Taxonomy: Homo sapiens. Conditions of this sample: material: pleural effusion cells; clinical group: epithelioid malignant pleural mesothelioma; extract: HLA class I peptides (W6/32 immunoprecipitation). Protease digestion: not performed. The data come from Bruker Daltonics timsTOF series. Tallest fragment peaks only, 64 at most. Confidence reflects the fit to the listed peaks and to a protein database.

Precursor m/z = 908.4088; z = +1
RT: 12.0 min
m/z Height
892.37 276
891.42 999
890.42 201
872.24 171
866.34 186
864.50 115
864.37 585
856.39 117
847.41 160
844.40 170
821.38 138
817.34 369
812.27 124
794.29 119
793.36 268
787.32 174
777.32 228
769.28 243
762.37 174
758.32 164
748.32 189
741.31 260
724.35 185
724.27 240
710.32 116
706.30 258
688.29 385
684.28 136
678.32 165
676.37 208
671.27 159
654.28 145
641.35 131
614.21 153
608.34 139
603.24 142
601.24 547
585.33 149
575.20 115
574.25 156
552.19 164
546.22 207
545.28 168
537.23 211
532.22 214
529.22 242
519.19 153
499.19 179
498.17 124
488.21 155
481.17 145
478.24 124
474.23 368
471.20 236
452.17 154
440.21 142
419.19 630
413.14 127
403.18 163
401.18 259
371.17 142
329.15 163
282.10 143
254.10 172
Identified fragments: 478.24: y5 | 678.32: y7 | 532.22: b5 | 706.30: b7 | 777.32: b8 | 601.24: b6-H2O | 688.29: b7-H2O | 890.42: prec-H2O | 891.42: prec-NH3
Leading candidate: TEEATSSAL
Reliability: probable, 95%
Lower-ranked matches: n/a
Mods: none
Calculated monoisotopic mass: 907.4135 Da
Share of listed intensity explained: 23%
Cleavages seen: 5 of 8
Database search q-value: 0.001
From protein: Nuclear pore complex protein Nup214 (NUP214, P35658)
Location: 1493-1501
Order not fixed by the main ion series: T1-E2, E3-A4